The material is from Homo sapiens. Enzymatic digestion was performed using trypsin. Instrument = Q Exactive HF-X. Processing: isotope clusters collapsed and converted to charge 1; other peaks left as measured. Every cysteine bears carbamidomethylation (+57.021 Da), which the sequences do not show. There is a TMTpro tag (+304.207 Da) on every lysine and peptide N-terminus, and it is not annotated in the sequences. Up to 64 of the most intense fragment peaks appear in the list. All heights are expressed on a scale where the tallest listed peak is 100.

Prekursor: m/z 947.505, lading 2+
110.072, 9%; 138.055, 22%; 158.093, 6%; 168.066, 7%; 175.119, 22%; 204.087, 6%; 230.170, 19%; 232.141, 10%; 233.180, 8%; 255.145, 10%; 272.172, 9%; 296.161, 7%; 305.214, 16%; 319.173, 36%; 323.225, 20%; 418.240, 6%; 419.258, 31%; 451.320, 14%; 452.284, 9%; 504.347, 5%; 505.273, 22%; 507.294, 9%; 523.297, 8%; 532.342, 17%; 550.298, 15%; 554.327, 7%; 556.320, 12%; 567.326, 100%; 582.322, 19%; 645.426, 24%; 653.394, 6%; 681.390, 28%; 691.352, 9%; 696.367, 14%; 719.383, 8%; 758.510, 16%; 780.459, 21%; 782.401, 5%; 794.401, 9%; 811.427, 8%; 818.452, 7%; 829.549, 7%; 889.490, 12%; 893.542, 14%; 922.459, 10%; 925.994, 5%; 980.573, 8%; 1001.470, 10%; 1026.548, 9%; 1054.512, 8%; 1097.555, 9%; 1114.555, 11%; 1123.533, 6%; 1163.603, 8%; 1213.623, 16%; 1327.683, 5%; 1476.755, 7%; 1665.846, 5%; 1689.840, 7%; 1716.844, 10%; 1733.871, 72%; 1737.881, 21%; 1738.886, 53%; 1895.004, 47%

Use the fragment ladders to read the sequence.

Precursor neutral mass is 1892.995 Da (m/z 947.505, charge state 2+).

y ions, from the C-terminus, starting at water plus a proton (19.018):
y1 175.119: +156.101 = R
y2 272.172: +97.053 = P
y? 567.326: +295.154 = an unresolved gap
y? 696.367: +129.041 = E
y? 1001.470: +305.103 = an unresolved gap
y? 1114.555: +113.085 = L/I
y? 1213.623: +99.068 = V
Remainder from the last y ion to MH+: 680.38 = an unresolved gap

b series from the N-terminal end, starting value H+ (1.007):
b1 419.258: +418.251 = N with the terminal +304.21
b2 582.322: +163.064 = Y
b3 681.390: +99.068 = V
b4 780.459: +99.069 = V
b5 893.542: +113.083 = L/I
b6 980.573: +87.031 = S
b? 1327.683: +347.110 = an unresolved gap

Joining the ladders at b 980.573 and y 696.367: 218.07 = a gap (could be A + M(+15.99), or M + S, in either order)

Partial sequence: NYVVLS[gap 218.07]E[gap 295.154]PR. L stands for leucine or isoleucine, which have the same mass.

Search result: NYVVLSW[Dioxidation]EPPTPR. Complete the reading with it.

W[Dioxidation] weighs 218.069, for the gap of 218.07.
PPT weighs 295.153, for the gap of 295.154.
Its calculated mass is 1892.996 Da, and the precursor gives 1892.995.

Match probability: 90%
Annotated peaks:
* 567.326 = y5
* 419.258 = b1
* 681.390 = b3
* 175.119 = y1
* 780.459 = b4
* 582.322 = b2
* 1213.623 = y10
* 305.214 = whole tag
* 550.298 = y5-NH3
* 696.367 = y6
* 893.542 = b5
* 1114.555 = y9
* 1001.470 = y8
* 255.145 = y2-NH3
* 272.172 = y2
* 980.573 = b6
* 554.327 = a2
* 296.161 = internal-PPT
* 653.394 = a3
* 158.093 = y1-NH3
* 1327.683 = b8